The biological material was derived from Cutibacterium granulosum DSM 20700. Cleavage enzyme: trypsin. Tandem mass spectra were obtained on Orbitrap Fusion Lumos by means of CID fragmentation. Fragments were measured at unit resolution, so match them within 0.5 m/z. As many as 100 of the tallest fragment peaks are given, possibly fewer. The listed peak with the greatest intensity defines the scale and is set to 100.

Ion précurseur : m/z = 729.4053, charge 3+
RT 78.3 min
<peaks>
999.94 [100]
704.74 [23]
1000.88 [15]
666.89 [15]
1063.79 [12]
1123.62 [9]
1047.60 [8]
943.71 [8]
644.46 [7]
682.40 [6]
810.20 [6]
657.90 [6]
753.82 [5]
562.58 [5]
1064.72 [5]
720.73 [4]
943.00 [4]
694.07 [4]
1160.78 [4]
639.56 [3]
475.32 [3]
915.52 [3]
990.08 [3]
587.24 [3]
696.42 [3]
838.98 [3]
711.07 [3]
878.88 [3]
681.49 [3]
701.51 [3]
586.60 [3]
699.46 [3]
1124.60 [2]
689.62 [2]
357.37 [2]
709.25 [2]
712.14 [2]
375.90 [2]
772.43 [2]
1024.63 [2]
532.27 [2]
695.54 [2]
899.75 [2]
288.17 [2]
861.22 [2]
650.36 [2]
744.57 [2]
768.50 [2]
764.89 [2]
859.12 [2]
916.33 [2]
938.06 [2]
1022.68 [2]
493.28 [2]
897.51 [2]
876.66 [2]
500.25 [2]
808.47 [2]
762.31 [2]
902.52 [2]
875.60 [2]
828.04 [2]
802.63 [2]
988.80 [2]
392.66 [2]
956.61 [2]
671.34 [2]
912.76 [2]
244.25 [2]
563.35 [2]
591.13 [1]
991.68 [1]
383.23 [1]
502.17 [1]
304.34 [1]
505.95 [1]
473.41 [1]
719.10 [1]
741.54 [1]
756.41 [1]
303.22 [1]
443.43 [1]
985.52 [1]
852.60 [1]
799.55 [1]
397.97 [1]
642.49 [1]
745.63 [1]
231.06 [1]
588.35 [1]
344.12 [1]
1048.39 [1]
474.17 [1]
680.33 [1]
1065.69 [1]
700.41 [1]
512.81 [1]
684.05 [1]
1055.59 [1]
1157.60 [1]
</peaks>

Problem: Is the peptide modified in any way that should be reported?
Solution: No modification to report.

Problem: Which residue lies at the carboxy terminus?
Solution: Residue: glycine (G).

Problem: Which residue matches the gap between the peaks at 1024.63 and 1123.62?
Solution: Gap of 98.99 observed, consistent with residue mass 99.07 for valine (V).

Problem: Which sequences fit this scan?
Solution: {"LNRPEWIDVPLTALHELIG": "very high"}

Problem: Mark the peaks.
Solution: [(532.27, "y10++"), (562.58, "b9++"), (639.56, "y12++"), (666.89, "b17+++"), (681.49, "y6+"), (704.74, "b18+++"), (810.20, "b14++"), (943.00, "b16++"), (999.94, "b17++"), (1024.63, "b8+"), (1063.79, "y10+"), (1064.72, "y10+ isotope"), (1123.62, "b9+"), (1124.60, "b9+ isotope")]

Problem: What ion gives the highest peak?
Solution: m/z 999.94 is identified as b17++, representing the first 17 residues (LNRPEWIDVPLTALHEL), charge 2+.

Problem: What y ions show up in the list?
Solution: y6, y10 and y12.